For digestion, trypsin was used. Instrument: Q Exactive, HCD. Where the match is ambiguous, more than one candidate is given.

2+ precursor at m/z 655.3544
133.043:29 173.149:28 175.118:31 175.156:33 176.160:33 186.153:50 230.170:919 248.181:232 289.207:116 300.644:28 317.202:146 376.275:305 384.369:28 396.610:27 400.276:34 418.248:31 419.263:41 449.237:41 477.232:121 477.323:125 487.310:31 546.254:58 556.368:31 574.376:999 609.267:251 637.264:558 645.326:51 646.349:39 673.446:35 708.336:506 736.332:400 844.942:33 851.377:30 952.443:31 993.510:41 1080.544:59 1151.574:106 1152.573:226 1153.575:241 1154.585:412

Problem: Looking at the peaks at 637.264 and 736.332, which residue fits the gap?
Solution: The gap is 99.068, which matches valine (V), residue mass 99.068.

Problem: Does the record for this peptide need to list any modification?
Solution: Yes. On the peptide: a TMT 6/10/11-plex tag on the N-terminus, carbamidomethylation on C2, carbamidomethylation on C3 and a TMT 6/10/11-plex tag on K7.

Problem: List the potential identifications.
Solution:
1. [+229.1629]-SC[+57.0215]C[+57.0215]VPTK[+229.1629], 99%

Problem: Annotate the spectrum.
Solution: [(574.376, "y3"), (230.170, "whole tag"), (637.264, "b3"), (708.336, "a4"), (736.332, "b4"), (376.275, "y1"), (609.267, "a3"), (317.202, "b1"), (477.323, "y2"), (477.232, "b2"), (289.207, "a1"), (449.237, "a2"), (993.510, "y6"), (646.349, "parent-H2O 2+"), (673.446, "y4"), (556.368, "y3-H2O"), (133.043, "immonium C(cam)")]

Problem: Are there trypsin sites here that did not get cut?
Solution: Count: 0.

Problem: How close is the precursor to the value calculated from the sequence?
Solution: The calculated m/z is 655.3541, so the error is +0.5 ppm.

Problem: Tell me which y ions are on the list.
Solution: y1, y2, y3, y4 and y6.

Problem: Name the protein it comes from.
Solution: Inhibin beta A chain (INHBA, P08476), residues 389 to 395; it is shared, with other genes numbering 1.